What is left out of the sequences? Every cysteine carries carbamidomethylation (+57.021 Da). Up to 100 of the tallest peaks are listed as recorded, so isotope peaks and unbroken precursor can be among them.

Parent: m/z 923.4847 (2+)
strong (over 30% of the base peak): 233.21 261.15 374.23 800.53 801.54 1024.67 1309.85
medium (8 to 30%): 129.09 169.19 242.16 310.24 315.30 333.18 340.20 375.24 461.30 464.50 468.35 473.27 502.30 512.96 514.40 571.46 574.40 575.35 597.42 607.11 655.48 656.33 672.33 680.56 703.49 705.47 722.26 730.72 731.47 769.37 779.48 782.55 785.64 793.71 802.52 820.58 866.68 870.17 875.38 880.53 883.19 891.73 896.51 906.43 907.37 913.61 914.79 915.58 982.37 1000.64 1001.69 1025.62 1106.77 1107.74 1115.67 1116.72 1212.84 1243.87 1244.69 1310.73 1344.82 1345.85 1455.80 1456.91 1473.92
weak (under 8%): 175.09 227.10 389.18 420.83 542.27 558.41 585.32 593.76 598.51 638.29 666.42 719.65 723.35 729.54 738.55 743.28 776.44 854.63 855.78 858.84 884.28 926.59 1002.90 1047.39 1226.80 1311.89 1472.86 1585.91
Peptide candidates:
  M[Oxidation]LIQTQDSIPEIKEGK [almost certain]
Mods: oxidation on M1; Formula: C79H136N20O28S; Theoretical neutral mass: 1844.9554 Da; Precursor error: -0.3 ppm; Share of listed intensity explained: 39%; Bond coverage: 11 of 15; Protein: ADP/ATP translocase (TGME49_249900, A0A125YLS6); Protein positions: 50-65; Taxon: Toxoplasma gondii; Order not shown by the fragments: M1-L2, T5-Q6, E14-K16
Explained peaks: y7 = 800.53, b3 = 374.23, b2 = 261.15, y7 isotope = 801.54, a2 = 233.21, y12 = 1344.82, y4 = 461.30, y8 = 913.61, y5 = 574.40, y10 = 1115.67, b3 isotope = 375.24, y6 = 703.49, y8-NH3 = 896.51, y9 = 1000.64, y1-H2O = 129.09, y12 isotope = 1345.85, y10 isotope = 1116.72, y14(2+) = 793.71, y13-NH3 = 1455.80, y13-NH3 isotope = 1456.91, y3 = 333.18, b4 = 502.30, b6 = 731.47, b5-H2O = 585.32, y13 = 1472.86, y11-NH3 = 1226.80, y10(2+) = 558.41, y14 = 1585.91

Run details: The sample was sourced from Toxoplasma gondii. enzyme=trypsin. The instrument used was Orbitrap Eclipse. Low-resolution MS/MS; allow 0.5 m/z on fragment masses.